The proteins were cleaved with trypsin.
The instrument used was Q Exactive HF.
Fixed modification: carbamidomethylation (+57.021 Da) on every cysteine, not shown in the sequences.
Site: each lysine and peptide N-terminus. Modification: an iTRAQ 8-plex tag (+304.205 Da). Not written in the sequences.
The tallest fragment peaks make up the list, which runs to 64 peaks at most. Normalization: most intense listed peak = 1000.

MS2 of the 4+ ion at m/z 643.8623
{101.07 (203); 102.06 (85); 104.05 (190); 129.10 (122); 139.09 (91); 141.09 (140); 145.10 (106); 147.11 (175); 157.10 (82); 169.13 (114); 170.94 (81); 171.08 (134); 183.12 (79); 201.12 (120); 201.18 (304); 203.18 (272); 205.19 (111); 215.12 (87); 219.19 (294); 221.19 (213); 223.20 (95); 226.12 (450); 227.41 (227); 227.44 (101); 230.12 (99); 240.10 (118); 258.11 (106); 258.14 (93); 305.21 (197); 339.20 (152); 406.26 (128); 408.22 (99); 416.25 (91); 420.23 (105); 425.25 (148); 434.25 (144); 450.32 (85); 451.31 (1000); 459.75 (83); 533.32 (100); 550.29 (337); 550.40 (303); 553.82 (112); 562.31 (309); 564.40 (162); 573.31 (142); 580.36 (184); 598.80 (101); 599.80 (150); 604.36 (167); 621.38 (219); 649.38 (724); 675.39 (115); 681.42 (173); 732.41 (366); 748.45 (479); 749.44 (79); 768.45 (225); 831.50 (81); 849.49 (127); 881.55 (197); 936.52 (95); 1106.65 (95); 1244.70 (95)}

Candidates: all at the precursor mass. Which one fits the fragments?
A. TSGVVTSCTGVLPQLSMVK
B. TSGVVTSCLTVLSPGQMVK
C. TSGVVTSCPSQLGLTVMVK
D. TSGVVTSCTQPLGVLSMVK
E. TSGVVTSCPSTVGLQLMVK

Best fit: A
Looking at matched b and y ions, we get 11 for A, 7 for B, 8 for C, 9 for D and 7 for E.

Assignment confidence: confident
Fragment ions: y1+ 451.31 | b4+ 649.38 | b5+ 748.45 | y4+ 768.45 | a4+ 621.38 | immonium Q 101.07 | intact tag 305.21 | y5+ 881.55 | immonium M 104.05 | y3+ 681.42 | internal LPQ 339.20 | b1+ 406.26 | b6+ 849.49 | y7++ 553.82 | y7+ 1106.65 | b7+ 936.52 | internal TGV 258.14